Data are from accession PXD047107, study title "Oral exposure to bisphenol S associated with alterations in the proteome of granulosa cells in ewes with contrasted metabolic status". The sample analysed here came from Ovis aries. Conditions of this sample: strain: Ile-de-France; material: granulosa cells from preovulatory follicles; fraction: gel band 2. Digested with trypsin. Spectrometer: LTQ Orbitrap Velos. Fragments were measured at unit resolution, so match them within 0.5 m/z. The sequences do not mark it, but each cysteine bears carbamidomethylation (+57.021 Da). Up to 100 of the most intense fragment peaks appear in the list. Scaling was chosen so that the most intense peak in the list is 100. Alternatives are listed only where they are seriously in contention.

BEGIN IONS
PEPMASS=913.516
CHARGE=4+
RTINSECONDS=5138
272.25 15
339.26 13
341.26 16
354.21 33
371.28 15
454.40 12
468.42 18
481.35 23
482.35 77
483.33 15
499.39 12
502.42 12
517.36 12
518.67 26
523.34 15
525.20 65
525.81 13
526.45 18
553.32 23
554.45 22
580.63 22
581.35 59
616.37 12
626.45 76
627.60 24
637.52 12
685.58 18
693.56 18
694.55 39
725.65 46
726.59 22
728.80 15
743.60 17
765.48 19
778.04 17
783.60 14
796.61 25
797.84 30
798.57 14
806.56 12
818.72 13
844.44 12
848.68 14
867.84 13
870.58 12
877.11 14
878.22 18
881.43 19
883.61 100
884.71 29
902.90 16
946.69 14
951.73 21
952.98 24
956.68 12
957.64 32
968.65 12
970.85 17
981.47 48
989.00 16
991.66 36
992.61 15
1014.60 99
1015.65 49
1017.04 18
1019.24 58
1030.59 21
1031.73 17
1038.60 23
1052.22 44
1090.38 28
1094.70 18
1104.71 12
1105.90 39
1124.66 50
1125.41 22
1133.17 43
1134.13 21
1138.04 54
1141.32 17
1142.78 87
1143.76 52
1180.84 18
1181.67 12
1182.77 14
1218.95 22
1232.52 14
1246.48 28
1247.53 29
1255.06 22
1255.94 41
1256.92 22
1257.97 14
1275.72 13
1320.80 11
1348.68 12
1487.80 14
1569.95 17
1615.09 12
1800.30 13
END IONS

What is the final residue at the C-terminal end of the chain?
Residue: arginine (R).

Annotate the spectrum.
883.61	y9
1014.60	y10
1142.78	y11
482.35	b4-NH3
626.45	y6
581.35	b5-NH3
1143.76	y11 13C
1015.65	y10 13C
981.47	y18++
725.65	y7
1133.17	b20-H2O++
991.66	b9-H2O
957.64	y26+++
884.71	y9 13C
1246.48	b22-H2O++
796.61	y8
627.60	y6 13C
481.35	b4-H2O
1038.60	y19++
726.59	y7 13C
765.48	b7-NH3
468.42	y4
371.28	b3 or y3
272.25	y2
483.33	b4-NH3 13C
499.39	b4
1104.71	b10-H2O

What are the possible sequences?
QLEQVIAINLLPSRDTQYLSLIKMSAVTGPVPR 99%

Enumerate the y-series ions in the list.
y2, y4, y6, y7, y8, y9, y10, y11, y18, y19 and y26.

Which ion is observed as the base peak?
The peak at m/z 883.61 is assigned to y9, which represents the last 9 residues (SAVTGPVPR), charge 1+.

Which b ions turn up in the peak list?
b4.